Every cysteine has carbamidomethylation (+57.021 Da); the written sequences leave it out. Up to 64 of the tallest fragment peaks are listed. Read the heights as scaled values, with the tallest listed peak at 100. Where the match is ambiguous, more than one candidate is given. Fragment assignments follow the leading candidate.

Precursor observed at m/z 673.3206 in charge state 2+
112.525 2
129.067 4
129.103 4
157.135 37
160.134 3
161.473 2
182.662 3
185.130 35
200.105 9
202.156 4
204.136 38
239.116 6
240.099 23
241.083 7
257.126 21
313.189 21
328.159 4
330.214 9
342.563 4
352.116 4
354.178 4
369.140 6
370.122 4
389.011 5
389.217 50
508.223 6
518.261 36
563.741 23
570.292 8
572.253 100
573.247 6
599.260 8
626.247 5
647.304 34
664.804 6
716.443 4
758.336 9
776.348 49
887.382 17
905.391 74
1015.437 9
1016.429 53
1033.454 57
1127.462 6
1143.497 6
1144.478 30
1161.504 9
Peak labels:
204.14	y2
389.22	y4
518.26	y5
647.30	y6
776.35	y7
905.39	y8
1033.45	y9
1161.50	y10
185.13	b2
313.19	b3
570.29	b5
129.10	y1-H2O
758.34	y7-H2O
887.38	y8-H2O
1015.44	y9-H2O
1016.43	y9-NH3
508.22	y9-H2O++
1143.50	y10-H2O
1144.48	y10-NH3
572.25	y10-H2O++
157.14	a2
664.80	precursor-NH3++
200.11	internal AQ
257.13	internal QQ
Sequences that fit:
#1 LAQQEEEEGQGK, 99%
PTMs: none
Molecular formula: C54H88N16O24
Calculated monoisotopic mass: 1344.6157 Da
Error: +8.1 ppm
Taxon: Homo sapiens

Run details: Source species: Homo sapiens. The digestion used trypsin. Ion dissociation was performed by HCD.